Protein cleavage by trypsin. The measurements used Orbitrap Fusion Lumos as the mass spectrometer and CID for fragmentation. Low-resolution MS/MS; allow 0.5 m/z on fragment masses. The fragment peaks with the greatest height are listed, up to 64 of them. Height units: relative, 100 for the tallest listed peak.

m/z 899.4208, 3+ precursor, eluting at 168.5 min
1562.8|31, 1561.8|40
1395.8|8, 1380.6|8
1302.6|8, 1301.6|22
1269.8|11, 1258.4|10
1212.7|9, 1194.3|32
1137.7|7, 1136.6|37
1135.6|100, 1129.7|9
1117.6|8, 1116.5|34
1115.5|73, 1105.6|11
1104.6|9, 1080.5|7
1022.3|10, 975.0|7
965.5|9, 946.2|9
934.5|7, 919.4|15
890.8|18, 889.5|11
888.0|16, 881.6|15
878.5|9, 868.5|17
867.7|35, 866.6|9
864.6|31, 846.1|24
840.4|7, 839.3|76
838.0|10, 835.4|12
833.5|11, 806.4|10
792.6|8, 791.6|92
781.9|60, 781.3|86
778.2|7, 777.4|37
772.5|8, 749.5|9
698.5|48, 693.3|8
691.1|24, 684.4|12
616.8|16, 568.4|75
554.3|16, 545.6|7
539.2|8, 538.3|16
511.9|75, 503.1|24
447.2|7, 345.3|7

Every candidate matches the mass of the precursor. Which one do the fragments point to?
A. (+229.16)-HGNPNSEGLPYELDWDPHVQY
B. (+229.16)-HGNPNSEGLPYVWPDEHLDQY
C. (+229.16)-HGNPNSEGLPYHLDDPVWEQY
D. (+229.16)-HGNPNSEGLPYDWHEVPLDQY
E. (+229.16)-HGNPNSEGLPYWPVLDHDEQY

E, namely (+229.16)-HGNPNSEGLPYWPVLDHDEQY.

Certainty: 99%
Assigned peaks:
511.9 → b8++
538.3 → b3
554.3 → y4
568.4 → b9++
616.8 → b10++
698.5 → b11++
749.5 → b5
772.5 → y12-H2O++
781.3 → y12++
791.6 → b12++
806.4 → y6
838.0 → y13++
839.3 → b20+++
866.6 → y14++
889.5 → b14++
919.4 → y7
946.2 → b15++
965.5 → b7
1115.5 → y9
1116.5 → y9 iso1
1129.7 → b18++
1135.6 → b9
1136.6 → b9 iso1
1194.3 → b19++
1258.4 → b20++
1301.6 → y10
1302.6 → y10 iso1
1395.8 → b11
1561.8 → y12
1562.8 → y12 iso1